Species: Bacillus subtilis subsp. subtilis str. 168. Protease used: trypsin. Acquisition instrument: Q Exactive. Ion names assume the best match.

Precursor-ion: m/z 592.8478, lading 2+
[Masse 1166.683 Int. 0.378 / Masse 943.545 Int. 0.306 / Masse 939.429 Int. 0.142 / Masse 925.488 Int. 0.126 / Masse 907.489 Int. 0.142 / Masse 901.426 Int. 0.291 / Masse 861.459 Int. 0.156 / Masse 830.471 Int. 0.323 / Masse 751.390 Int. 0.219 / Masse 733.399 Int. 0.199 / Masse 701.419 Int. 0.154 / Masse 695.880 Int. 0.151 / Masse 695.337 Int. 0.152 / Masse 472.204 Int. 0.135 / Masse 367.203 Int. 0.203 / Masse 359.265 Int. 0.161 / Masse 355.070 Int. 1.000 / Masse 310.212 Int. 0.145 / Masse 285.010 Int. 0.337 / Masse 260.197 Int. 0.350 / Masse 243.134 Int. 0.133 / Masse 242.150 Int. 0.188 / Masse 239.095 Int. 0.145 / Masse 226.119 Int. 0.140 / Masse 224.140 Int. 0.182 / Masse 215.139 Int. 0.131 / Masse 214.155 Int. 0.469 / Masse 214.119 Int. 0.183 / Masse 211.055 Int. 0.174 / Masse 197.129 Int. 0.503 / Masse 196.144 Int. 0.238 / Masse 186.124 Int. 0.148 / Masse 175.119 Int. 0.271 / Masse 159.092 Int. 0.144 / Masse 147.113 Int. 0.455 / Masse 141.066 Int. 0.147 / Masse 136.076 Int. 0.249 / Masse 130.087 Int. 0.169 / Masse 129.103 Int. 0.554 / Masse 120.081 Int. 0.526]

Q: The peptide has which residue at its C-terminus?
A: Lysine, written K.

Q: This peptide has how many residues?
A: The peptide has 10 residues.

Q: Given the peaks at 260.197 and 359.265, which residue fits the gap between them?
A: With a residue mass of 99.068, valine (V) matches the gap of 99.068.

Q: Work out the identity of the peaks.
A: 129.103 (y1-H2O) | 214.155 (a2) | 147.113 (y1) | 260.197 (y2) | 943.545 (y8) | 242.150 (b2) | 224.140 (b2-H2O) | 130.087 (y1-NH3) | 359.265 (y3) | 701.419 (y6) | 695.337 (b6-H2O) | 907.489 (b8-H2O) | 472.204 (int(IEND))

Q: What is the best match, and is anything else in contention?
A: QLIENDIVLK
Probability correct: 99%